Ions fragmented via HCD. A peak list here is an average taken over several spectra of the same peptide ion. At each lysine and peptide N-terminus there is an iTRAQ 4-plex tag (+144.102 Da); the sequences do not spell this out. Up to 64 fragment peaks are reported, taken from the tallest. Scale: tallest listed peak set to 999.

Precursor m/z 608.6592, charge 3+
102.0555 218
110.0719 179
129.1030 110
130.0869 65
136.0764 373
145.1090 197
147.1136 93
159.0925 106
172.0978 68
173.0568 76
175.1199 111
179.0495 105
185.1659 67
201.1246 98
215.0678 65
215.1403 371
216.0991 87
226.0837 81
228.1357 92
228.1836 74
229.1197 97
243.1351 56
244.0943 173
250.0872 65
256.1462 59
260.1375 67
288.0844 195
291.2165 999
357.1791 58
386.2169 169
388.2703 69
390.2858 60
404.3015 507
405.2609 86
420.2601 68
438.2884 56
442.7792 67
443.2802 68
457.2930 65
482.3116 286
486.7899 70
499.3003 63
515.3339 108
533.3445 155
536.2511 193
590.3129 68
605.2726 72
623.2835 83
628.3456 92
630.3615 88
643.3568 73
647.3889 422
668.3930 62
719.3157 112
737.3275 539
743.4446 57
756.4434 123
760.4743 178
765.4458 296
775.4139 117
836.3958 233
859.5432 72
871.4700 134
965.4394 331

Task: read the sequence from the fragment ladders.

The neutral mass is 1822.956 Da for the 3+ precursor at m/z 608.6592.

Stepping through the y ions from the C-terminus, beginning from water plus a proton (19.018):
y1 291.2165: +272.1987 = K(+144.10)
y2 404.3015: +113.0850 = L/I
y3 533.3445: +129.0430 = E
y4 647.3889: +114.0444 = N
y5 760.4743: +113.0854 = L/I
y6 859.5432: +99.0689 = V
Delta (MH+ - last y): 964.42 = an unresolved gap

Starting from a proton (1.007), the b series reads from the N-terminus:
b1 260.1375: +259.1302 = D with the terminal +144.10
b3 536.2511: +276.1136 = a gap that fits E + F (order open)
b4 623.2835: +87.0324 = S
b5 737.3275: +114.0440 = N
b6 836.3958: +99.0683 = V
b7 965.4394: +129.0436 = E

Result: D[276.1136 Da]SNVEVLNELK, incomplete where a mass is shown. L is written for L/I.

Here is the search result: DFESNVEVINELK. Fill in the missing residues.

- FE: calculated 276.111, observed 276.1136
Calculated mass 1822.956 Da; observed 1822.956 Da.

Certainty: 99%
Explained peaks: y1 at 291.22 | y2 at 404.30 | y3 at 533.34 | y4 at 647.39 | y5 at 760.47 | y6 at 859.54 | b1 at 260.14 | b3 at 536.25 | b4 at 623.28 | b5 at 737.33 | b6 at 836.40 | b7 at 965.44 | y3-H2O at 515.33 | y4-NH3 at 630.36 | y5-NH3 at 743.44 | b4-H2O at 605.27 | b5-H2O at 719.32 | int(VE-CO) at 201.12 | int(EL-CO) at 215.14 | int(NE-CO) at 216.10 | int(NE-H2O) at 226.08 | int(IN) at 228.14 | int(VE) at 229.12 | int(EL) at 243.14 | int(NE) at 244.09 | int(INE) at 357.18 | E immonium at 102.06 | cleaved tag at 145.11